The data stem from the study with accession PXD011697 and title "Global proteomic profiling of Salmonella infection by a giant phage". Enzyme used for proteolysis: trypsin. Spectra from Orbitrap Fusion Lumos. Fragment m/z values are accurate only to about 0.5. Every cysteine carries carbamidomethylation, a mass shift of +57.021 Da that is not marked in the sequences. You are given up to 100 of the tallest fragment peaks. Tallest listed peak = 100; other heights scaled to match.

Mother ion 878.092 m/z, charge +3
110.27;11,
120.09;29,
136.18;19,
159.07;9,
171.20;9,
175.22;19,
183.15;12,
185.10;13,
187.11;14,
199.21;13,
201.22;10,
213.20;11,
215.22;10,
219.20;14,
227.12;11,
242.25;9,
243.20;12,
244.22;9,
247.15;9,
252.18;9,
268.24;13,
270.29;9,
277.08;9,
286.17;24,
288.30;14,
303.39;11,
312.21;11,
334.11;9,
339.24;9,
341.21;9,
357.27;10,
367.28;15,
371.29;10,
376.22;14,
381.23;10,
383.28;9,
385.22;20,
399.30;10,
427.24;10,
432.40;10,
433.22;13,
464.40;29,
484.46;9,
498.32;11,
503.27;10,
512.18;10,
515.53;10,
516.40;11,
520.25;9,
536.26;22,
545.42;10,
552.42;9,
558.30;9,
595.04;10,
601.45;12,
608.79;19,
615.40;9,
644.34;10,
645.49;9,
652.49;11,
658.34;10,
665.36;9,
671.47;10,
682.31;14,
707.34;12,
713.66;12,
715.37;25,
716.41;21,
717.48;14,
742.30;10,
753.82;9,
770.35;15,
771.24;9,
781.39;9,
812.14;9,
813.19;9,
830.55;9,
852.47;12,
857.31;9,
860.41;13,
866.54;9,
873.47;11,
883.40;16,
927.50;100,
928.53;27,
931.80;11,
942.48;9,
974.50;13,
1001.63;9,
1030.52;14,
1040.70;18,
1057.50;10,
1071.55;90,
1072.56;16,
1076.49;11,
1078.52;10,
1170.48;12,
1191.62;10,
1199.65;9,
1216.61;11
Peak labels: 175.22 = y1, 288.30 = y2, 516.40 = y4, 615.40 = y5, 873.47 = y7, 974.50 = y8, 1071.55 = y9, 1191.62 = y20++, 183.15 = b3++, 512.18 = b4, 770.35 = b6, 883.40 = b7, 1030.52 = b8, 1216.61 = b10, 608.79 = b10++, 658.34 = b11++, 781.39 = b13++, 399.30 = y3-H2O, 498.32 = y4-H2O, 120.09 = F immonium, 771.24 = b6 isotope, 1072.56 = y9 isotope
Match: LHNM[+15.9949]EELFGEVM[+15.9949]VPTEEVVEIR 99%
Molecular formula: C114H182N28O39S2; Bonds covered: 15 of 21; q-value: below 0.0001; Measured neutral mass: 2631.254 Da